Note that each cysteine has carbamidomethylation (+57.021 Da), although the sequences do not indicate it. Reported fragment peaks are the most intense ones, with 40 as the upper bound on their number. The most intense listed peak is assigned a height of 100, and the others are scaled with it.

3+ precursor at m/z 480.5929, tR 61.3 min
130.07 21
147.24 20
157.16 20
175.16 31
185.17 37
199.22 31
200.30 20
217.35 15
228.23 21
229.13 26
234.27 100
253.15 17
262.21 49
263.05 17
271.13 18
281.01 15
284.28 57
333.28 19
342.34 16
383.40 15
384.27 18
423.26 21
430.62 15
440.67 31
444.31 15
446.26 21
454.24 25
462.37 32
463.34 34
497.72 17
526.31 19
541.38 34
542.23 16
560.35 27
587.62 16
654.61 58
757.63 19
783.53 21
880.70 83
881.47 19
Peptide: NFALNPELSAVHK
Confidence in the match: 99%
Modifications: none; Formula: C65H102N18O19; Precursor mass error: +0.0 ppm; Matched intensity: 54%; Bonds covered: 10 of 12; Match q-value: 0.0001; Neutral mass: 1438.757 Da
Fragment matches: 147.24 -> y1, 234.27 -> a2, 262.21 -> b2, 284.28 -> y2, 333.28 -> b3, 383.40 -> y3, 440.67 -> y8 2+, 446.26 -> b4, 454.24 -> y4, 497.72 -> y9 2+, 541.38 -> y5, 542.23 -> y5 13C, 560.35 -> b5, 654.61 -> y6 or y12-H2O 2+, 783.53 -> y7, 880.70 -> y8

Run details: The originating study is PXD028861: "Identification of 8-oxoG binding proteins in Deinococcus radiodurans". The biological source of the sample is Deinococcus radiodurans R1 = ATCC 13939 = DSM 20539. Conditions of this sample: strain: R1 (ATCC 13939); material: whole-cell lysate; genotype: wild type; treatment: 8-oxoG-modified RNA bait; medium: TGY; time: harvested at OD600 0.8; extract: RNA affinity pull-down eluate. Peptides were produced with trypsin as the protease. Fragment ions were generated by HCD. Low-resolution MS/MS; allow 0.5 m/z on fragment masses.